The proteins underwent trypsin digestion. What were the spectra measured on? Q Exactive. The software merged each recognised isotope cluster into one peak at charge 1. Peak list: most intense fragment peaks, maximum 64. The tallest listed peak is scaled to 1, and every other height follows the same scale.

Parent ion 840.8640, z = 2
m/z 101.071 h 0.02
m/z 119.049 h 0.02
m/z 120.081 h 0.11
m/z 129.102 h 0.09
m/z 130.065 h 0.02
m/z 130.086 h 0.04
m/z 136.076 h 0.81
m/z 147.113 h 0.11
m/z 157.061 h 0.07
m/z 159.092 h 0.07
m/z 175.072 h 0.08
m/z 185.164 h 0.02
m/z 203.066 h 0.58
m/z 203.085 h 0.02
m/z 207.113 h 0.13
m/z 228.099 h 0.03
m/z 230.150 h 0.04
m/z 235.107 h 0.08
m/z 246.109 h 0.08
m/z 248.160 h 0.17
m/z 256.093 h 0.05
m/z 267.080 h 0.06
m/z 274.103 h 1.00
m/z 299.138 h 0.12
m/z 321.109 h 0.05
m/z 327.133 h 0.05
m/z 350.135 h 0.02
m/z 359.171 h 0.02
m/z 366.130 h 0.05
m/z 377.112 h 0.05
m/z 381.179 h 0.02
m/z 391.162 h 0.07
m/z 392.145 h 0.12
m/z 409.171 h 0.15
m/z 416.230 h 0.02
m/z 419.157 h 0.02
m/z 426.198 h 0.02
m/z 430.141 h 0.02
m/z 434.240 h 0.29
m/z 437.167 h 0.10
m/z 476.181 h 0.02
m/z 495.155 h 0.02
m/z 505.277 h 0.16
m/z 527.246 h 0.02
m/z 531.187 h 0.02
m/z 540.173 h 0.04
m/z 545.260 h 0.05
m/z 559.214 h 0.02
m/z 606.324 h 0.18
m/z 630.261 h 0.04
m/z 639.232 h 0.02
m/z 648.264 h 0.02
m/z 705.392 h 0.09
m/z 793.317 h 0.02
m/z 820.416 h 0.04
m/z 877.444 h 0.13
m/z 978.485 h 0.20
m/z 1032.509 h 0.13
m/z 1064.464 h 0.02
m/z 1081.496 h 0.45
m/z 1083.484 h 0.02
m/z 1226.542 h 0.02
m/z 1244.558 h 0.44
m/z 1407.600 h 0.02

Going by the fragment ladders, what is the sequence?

Precursor m/z 840.8640 at 2+ works out to 1679.713 Da neutral mass.

Series: y; read from: C-terminus; start: water plus a proton (19.018):
y1 147.113: +128.095 = K
y2 248.160: +101.047 = T
y3 434.240: +186.080 = W
y4 505.277: +71.037 = A
y5 606.324: +101.047 = T
y6 705.392: +99.068 = V
y7 820.416: +115.024 = D
y8 877.444: +57.028 = G
y9 978.485: +101.041 = T
y10 1081.496: +103.011 = C
y11 1244.558: +163.062 = Y
The whole peptide (MH+) lies 436.16 above the last y ion, matching a stretch of undetermined residues

The b ions, taken from the N-terminus, build up from a proton (1.007):
b2 203.066: +202.059 = a gap that fits A + M, or D + S (order open)
b3 274.103: +71.037 = A
b4 437.167: +163.064 = Y

Sequence with mass gaps: <202.059>AYYCTGDVTAWTK.

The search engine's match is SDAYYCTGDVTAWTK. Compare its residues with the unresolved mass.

202.059 = SD (calculated 202.059)
Whole peptide: calculated 1679.714 Da, measured 1679.713.

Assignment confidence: 99%
Identified fragments: b3 274.10; immonium Y 136.08; b2 203.07; y10 1081.50; y11 1244.56; y3 434.24; y9 978.49; y5 606.32; y2 248.16; y4 505.28; a4 409.17; y8 877.44; internal AY-CO 207.11; internal YY-CO 299.14; y1 147.11; b4 437.17; y6 705.39; y1-H2O 129.10; a2 175.07; a3 246.11; internal AY 235.11; immonium W 159.09; internal YC 267.08; internal CTGD 377.11; b3-H2O 256.09; internal YY 327.13; y1-NH3 130.09; y7 820.42; y2-H2O 230.15; internal DAY 350.14; internal YYC 430.14; y11-H2O 1226.54; b4-H2O 419.16; internal YYCT 531.19; internal TAW 359.17; y10-NH3 1064.46; y3-H2O 416.23